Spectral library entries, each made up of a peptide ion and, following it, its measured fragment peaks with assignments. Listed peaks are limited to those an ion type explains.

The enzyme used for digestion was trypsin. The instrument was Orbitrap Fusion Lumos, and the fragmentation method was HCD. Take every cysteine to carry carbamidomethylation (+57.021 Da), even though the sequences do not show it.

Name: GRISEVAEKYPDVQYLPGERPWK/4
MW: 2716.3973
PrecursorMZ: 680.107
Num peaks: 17
129.103 12 y1-H2O
136.076 46 Y immonium
435.237 34 y7++
543.291 5 b5
567.304 7 b10++
642.359 8 b6
673.344 18 b12++
713.396 7 b7
722.878 17 b13++
772.413 6 y6
778.398 7 b14-NH3++
786.908 35 b14++
792.915 12 y13++
842.439 14 b8
868.440 22 b15++
869.464 100 y7
982.551 7 y8
Estimated probability: 0.99

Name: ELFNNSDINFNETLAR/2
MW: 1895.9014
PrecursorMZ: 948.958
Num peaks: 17
120.081 80 F immonium
175.120 40 y1
215.140 61 a2
228.135 22 int IN
243.135 48 b2
246.157 31 y2
262.120 30 int FN
460.290 30 y4
589.333 19 y5
703.376 40 y6
850.444 42 y7
964.488 100 y8
1077.572 41 y9
1192.598 48 y10
1279.631 42 y11
1393.673 25 y12
1507.717 19 y13
Estimated probability: 0.99